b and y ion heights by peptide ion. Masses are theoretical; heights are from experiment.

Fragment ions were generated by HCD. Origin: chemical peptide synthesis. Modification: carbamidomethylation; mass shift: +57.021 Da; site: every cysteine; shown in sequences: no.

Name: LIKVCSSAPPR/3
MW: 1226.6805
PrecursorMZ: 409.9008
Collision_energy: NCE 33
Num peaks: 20
175.119 420 y1
185.116 190 y3++
220.634 10 y4++
227.175 100 b2
272.172 290 y2
307.688 10 b5++
355.270 10 b3
369.224 999 y3
387.682 20 y7++
430.239 10 b8++
440.262 370 y4
454.339 40 b4
501.263 420 y9++
527.294 270 y5
557.805 90 y10++
614.326 240 y6
701.401 20 b6
774.356 390 y7
788.433 10 b7
873.425 340 y8

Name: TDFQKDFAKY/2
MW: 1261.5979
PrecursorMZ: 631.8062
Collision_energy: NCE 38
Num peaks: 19
182.081 310 y1
217.082 999 b2
310.176 649 y2
364.150 310 b3
381.213 80 y3
450.235 10 y7++
492.209 130 b4
523.769 50 y8++
528.282 150 y4
581.282 30 y9++
620.304 60 b5
643.309 120 y5
735.331 270 b6
771.404 230 y6
882.399 150 b7
899.462 60 y7
953.436 60 b8
1046.531 70 y8
1161.557 20 y9

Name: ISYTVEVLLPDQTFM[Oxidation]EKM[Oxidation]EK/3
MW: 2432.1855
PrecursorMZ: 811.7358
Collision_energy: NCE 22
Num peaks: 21
201.123 140 b2
364.187 50 b3
465.234 120 b4
551.286 10 y4
564.303 130 b5
602.273 10 y9++
680.328 10 y5
693.345 60 b6
708.313 490 y11++
764.855 509 y12++
792.414 100 b7
821.397 559 y13++
870.931 370 y14++
905.498 90 b8
935.452 999 y15++
984.986 380 y16++
1018.582 40 b9
1035.510 320 y17++
1117.042 220 y18++
1160.558 180 y19++
1415.618 70 y11

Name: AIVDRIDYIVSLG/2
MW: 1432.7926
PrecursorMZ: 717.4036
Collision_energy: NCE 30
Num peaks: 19
185.128 150 b2
189.123 390 y2
276.155 220 y3
284.197 40 b3
375.224 70 y4
392.222 20 b7++
473.753 280 b8++
530.295 150 b9++
555.325 30 b5
579.830 40 b10++
623.346 90 b11++
668.409 60 b6
783.436 300 b7
946.499 999 b8
1059.583 889 b9
1150.610 20 y10
1158.652 559 b10
1245.684 300 b11
1249.679 40 y11

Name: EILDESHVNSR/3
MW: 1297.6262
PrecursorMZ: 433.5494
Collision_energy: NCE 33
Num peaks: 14
175.119 100 y1
243.134 50 b2
262.151 90 y2
306.664 440 y5++
350.180 440 y6++
376.194 430 y3
414.702 240 y7++
472.215 999 y8++
475.262 769 y4
528.757 420 y9++
612.321 360 y5
699.353 380 y6
828.396 140 y7
943.423 130 y8

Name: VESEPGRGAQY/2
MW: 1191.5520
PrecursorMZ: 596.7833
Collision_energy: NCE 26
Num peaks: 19
182.081 90 y1
229.118 749 b2
310.140 50 y2
316.150 160 b3
374.690 270 y7++
439.212 10 y8++
442.217 10 b9++
445.193 170 b4
482.728 110 y9++
506.246 180 b10++
547.249 40 y10++
651.321 40 y6
748.374 999 y7
755.368 40 b7
877.416 100 y8
883.427 90 b9
964.448 719 y9
1011.485 60 b10
1093.491 70 y10

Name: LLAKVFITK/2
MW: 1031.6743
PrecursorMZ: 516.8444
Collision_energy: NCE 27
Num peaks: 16
147.113 180 y1
227.175 330 b2
248.160 170 y2
298.213 50 b3
361.245 30 y3
403.760 320 y7++
460.302 420 y8++
508.313 120 y4
525.376 60 b5
607.381 180 y5
672.444 60 b6
735.476 200 y6
785.528 130 b7
806.513 999 y7
886.576 100 b8
919.598 90 y8

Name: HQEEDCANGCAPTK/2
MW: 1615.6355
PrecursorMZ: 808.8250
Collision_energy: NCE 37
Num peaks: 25
147.113 210 y1
248.160 300 y2
266.125 519 b2
345.213 999 y3
395.167 90 b3
416.250 300 y4
435.656 10 b7++
521.188 100 b9++
524.210 100 b4
576.281 70 y5
633.302 230 y6
639.237 150 b5
747.345 160 y7
799.268 130 b6
818.383 70 y8
870.305 150 b7
978.413 130 y9
984.348 80 b8
1041.369 90 b9
1093.440 90 y10
1201.400 110 b10
1222.483 100 y11
1272.437 100 b11
1351.525 160 y12
1479.584 20 y13

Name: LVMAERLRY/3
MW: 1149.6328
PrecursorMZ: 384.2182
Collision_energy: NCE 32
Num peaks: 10
182.081 30 y1
213.160 60 b2
304.187 110 y4++
338.182 20 y2
368.709 20 y5++
404.227 110 y6++
451.266 40 y3
469.747 999 y7++
519.282 609 y8++
807.447 20 y6

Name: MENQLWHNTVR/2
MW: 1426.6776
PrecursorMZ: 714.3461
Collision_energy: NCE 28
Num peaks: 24
175.119 200 y1
261.090 200 b2
274.187 60 y2
375.133 130 b3
375.235 110 y3
406.712 20 y6++
463.254 30 y7++
489.278 390 y4
503.192 280 b4
527.283 80 y8++
577.756 10 b9++
584.305 599 y9++
616.276 220 b5
626.337 759 y5
648.826 190 y10++
802.355 100 b6
812.416 999 y6
925.500 420 y7
939.414 120 b7
1053.559 110 y8
1154.505 30 b9
1167.602 160 y9
1253.573 50 b10
1296.644 20 y10

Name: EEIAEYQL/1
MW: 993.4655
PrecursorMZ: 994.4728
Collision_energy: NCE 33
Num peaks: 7
259.092 999 b2
260.160 250 y2
372.177 549 b3
423.224 150 y3
443.214 360 b4
572.256 270 b5
735.320 100 b6

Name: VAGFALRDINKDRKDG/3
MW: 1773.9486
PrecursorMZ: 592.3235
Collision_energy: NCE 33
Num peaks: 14
171.113 210 b2
228.134 70 b3
416.717 30 y7++
473.259 40 y8++
475.262 120 y4
590.289 50 y5
665.365 70 y11++
700.884 180 y12++
774.418 120 y13++
802.929 999 y14++
830.452 140 b8
832.427 50 y7
838.447 919 y15++
945.511 40 y8

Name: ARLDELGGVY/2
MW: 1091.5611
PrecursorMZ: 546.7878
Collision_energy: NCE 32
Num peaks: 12
182.081 679 y1
228.146 20 b2
281.150 60 y2
349.695 10 b6++
378.206 30 b7++
406.717 20 b8++
456.257 110 b4
585.299 150 b5
698.383 80 b6
755.405 100 b7
812.426 999 b8
911.495 270 b9